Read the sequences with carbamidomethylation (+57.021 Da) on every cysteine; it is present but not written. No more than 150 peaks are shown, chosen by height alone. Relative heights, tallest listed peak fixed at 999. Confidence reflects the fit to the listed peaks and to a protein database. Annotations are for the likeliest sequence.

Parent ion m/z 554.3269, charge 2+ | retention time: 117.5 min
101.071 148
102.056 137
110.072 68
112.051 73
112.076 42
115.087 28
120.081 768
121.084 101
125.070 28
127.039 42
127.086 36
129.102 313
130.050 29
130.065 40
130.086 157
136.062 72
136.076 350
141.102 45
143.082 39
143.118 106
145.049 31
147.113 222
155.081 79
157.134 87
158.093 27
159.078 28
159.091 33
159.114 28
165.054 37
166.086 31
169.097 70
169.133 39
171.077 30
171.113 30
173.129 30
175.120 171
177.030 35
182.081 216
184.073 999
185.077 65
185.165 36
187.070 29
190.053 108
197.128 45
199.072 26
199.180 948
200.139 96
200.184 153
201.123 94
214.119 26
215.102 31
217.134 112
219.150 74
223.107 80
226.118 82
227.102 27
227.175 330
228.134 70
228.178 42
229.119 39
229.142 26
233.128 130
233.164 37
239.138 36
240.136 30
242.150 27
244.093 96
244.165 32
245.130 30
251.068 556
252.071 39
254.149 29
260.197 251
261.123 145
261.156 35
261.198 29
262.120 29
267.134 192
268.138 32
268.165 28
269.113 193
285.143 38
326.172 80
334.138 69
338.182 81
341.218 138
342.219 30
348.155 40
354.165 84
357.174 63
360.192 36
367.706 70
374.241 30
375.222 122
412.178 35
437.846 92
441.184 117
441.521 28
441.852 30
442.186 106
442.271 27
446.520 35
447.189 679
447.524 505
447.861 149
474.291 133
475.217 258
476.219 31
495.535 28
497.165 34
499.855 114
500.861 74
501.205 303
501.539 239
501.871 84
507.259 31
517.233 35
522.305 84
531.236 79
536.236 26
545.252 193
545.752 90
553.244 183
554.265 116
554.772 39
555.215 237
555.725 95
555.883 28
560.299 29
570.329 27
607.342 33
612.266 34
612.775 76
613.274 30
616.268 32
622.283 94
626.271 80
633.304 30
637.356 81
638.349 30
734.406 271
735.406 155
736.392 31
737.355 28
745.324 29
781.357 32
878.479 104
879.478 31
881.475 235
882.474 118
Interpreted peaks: [(120.081, "imm. F"), (121.084, "imm. F 13C"), (129.102, "y1-H2O"), (130.086, "y1-NH3"), (136.076, "imm. Y"), (147.113, "y1"), (199.180, "a2"), (200.184, "a2 13C"), (227.175, "b2"), (228.178, "b2 13C"), (260.197, "y2"), (261.198, "y2 13C"), (360.192, "int. PYV"), (367.706, "y6^2"), (374.241, "b3"), (375.222, "y3"), (474.291, "y4"), (475.217, "int. PYVD"), (476.219, "int. PYVD 13C"), (507.259, "int. FPYV"), (637.356, "y5"), (734.406, "y6"), (735.406, "y6 13C"), (881.475, "y7"), (882.474, "y7 13C")]
Proposed sequence: LIFPYVDLK - 0.99
Modifications: none | Formula: C56H86N10O13 | Mass error: +1.5 ppm | Cleavages seen: 7 of 8 | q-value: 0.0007 | Protein: Isocitrate dehydrogenase [NADP] (D9Q98_003593, A0A9D4YYY1) | Protein positions: 69-77 | Species: Chlorella vulgaris | Precursor neutral mass: 1106.639 Da

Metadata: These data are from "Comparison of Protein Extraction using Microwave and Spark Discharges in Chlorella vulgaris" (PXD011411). Sampled organism(s): Chlorella vulgaris. Pellets bead-homogenised in TRIS/NaCl/TCEP buffer with CHAPS rinse; acetone precipitation, TCEP reduction, iodoacetamide alkylation, trypsin digestion, C18 stage-tip desalting; nano-LC reversed-phase C18 245 min gradient on Q Exactive, DDA Top10 HCD, label-free. Sample details: material: whole cells; treatment: spark discharge; extract: pellet; time: directly processed. Proteolysis: trypsin. The instrument was Q Exactive, and the fragmentation method was HCD.